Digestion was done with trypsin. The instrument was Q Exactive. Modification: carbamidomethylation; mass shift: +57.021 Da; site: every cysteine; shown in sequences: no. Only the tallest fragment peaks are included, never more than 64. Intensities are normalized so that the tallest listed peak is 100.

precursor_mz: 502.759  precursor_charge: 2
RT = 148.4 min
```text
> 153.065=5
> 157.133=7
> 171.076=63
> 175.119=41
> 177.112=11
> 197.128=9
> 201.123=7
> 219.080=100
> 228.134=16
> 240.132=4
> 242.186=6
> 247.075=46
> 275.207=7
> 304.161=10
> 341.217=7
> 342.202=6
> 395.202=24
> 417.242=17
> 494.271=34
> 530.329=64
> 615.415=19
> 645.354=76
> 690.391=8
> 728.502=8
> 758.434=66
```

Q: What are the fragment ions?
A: {"175.119": "y1 +R", "304.161": "y2 +E", "417.242": "y3 +I", "530.329": "y4 +L", "645.354": "y5 +D", "758.434": "y6 +L", "247.075": "b2 +DM", "219.080": "a2", "342.202": "LDL internal"}

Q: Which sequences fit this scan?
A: DMLDLIER, probability 99%
Another precursor seems to contribute: HGTVVLTALGGILKK [z=3] - y2 275.207, b4 395.202, b5 494.271, y6 615.415, y7 728.502